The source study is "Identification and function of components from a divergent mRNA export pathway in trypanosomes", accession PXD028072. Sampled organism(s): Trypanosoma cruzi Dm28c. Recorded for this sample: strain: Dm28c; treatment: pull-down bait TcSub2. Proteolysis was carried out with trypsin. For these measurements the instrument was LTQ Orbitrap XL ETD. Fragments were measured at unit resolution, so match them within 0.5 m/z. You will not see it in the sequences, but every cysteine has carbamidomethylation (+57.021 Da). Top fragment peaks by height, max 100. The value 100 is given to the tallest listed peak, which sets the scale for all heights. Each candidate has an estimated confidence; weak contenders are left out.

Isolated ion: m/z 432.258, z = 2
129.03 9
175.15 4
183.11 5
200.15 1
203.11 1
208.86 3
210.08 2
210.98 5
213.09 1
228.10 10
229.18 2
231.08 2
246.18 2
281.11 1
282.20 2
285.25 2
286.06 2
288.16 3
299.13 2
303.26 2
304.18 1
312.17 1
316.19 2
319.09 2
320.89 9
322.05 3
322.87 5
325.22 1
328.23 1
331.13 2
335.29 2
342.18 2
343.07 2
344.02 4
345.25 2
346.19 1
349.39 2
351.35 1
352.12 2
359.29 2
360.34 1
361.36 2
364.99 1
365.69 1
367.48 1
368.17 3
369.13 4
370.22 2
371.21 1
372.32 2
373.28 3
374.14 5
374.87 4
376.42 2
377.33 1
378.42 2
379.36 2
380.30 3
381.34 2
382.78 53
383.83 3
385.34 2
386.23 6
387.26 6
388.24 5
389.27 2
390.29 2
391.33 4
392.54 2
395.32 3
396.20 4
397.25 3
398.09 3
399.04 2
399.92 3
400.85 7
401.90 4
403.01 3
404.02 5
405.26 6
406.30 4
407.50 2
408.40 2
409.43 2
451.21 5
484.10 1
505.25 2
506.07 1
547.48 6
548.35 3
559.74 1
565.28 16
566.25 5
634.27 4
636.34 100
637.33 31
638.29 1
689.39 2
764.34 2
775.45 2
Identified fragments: {"636.34": "y5", "382.78": "y6 2+", "637.33": "y5 isotope", "565.28": "y4", "228.10": "b2", "451.21": "y3", "566.25": "y4 isotope", "175.15": "y1", "396.20": "b4-NH3", "288.16": "y2", "299.13": "b3", "282.20": "b3-NH3"}
Assignment: VKANYIR (very high, 98%)
Modified residues: none
Chemical formula: C39H66N12O10
Cleavages seen: 6 of 6
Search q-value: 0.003
Protein match: 60S ribosomal protein L14 (TCDM_13818, V5D9P7)
Precursor neutral mass: 862.501 Da
Order not fixed by the main ion series: none